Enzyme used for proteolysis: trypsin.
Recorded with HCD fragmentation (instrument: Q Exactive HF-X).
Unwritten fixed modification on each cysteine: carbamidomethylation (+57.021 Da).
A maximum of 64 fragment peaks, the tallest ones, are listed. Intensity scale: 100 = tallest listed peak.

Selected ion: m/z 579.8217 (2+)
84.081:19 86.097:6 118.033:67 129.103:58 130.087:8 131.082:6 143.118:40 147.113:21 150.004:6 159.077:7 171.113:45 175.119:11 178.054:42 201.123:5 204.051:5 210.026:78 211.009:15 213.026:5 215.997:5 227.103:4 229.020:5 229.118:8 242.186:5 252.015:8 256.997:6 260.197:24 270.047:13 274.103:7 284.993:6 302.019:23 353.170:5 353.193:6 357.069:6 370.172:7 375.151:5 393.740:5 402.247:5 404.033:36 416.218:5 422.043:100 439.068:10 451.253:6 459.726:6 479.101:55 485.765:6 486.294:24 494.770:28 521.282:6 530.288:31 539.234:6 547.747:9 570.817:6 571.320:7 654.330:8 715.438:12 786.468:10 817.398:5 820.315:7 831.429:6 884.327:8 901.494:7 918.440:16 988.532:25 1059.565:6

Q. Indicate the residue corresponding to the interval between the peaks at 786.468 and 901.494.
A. Measured gap 115.026 versus residue mass 115.027: a match to aspartate (D).

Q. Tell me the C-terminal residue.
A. Lysine [K].

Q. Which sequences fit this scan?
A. VASDATKPEIK
Probability correct: 99%
Other contenders: none in contention

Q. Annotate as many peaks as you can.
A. 84.081 K-NH3 immonium, 86.097 L/I immonium, 129.103 y_1-H2O, 130.087 y_1-NH3, 143.118 a_2, 147.113 y_1, 171.113 b_2, 260.197 y_2, 274.103 internal-ASD, 375.151 internal-SDAT, 393.740 y_7 2+, 451.253 y_8 2+, 485.765 y_9-H2O 2+, 486.294 y_4, 494.770 y_9 2+, 521.282 y_10-H2O 2+, 530.288 y_10 2+, 570.817 p-H2O 2+, 571.320 p-H2O 2+ 13C, 715.438 y_6, 786.468 y_7, 901.494 y_8, 988.532 y_9, 1059.565 y_10
Likely also present: KITYHDINR, 2+, precursor 580.31. Ions: 175.119 y_1, 242.186 b_2, 402.247 y_3, 654.330 y_5, 817.398 y_6, 918.440 y_7